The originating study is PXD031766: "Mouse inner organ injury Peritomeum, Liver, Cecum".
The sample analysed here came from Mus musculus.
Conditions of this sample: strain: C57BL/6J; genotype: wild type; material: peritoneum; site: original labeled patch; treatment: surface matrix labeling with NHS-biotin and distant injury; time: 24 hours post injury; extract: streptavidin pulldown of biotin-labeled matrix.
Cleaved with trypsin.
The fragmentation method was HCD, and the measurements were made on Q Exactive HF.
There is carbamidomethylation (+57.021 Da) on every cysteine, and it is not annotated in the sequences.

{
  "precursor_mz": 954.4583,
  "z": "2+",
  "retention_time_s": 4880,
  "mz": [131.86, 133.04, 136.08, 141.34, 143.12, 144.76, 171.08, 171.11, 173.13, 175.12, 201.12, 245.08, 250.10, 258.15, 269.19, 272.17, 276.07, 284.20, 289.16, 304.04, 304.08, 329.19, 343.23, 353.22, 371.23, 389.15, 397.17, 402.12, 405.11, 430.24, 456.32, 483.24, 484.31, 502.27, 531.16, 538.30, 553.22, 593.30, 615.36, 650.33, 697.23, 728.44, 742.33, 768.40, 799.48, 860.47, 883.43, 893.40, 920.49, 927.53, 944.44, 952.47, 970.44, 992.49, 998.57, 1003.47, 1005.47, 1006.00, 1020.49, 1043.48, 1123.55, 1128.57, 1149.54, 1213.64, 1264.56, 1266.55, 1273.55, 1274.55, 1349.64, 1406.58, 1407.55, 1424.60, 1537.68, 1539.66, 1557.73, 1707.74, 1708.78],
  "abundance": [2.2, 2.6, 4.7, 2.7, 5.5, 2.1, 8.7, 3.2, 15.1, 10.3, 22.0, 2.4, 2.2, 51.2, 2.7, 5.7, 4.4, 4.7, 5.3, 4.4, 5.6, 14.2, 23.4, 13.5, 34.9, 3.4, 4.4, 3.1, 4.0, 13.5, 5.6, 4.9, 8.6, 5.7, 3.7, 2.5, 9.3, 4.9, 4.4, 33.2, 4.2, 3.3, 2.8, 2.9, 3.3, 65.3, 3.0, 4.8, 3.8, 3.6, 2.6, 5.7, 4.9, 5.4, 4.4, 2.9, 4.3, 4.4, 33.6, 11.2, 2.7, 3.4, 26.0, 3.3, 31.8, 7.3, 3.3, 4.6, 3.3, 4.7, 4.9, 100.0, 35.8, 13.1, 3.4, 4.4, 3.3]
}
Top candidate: SLGLICDECPIGYTGPR
Confidence in the match: 99%
Alternatives: none in contention
Modified residues: only the fixed ones; Formula: C81H130N22O27S2; Explained intensity: 74%; Bonds covered: 14 of 16; From protein: Laminin subunit alpha-2 (Lama2, Q60675); Residues: 823-839; Organism: Mus musculus; Neutral mass: 1906.902 Da
Peak labels: Imm-C(cam) = 133.04, Imm-Y = 136.08, LG-CO internal = 143.12, LG internal = 171.11, a2 = 173.13, y1 = 175.12, b2 = 201.12, DE internal = 245.08, b3 = 258.15, y2 = 272.17, CD internal = 276.07, LGL internal = 284.20, y3 = 329.19, a4 = 343.23, b4-H2O = 353.22, b4 = 371.23, CDE internal = 405.11, y4 = 430.24, a5 = 456.32, b5 = 484.31, y5 = 593.30, y6 = 650.33, y8 = 860.47, y9-NH3 = 1003.47, y9 = 1020.49, y10 = 1149.54, y11 = 1264.56, y12-H2O = 1406.58, y12 = 1424.60, y13 = 1537.68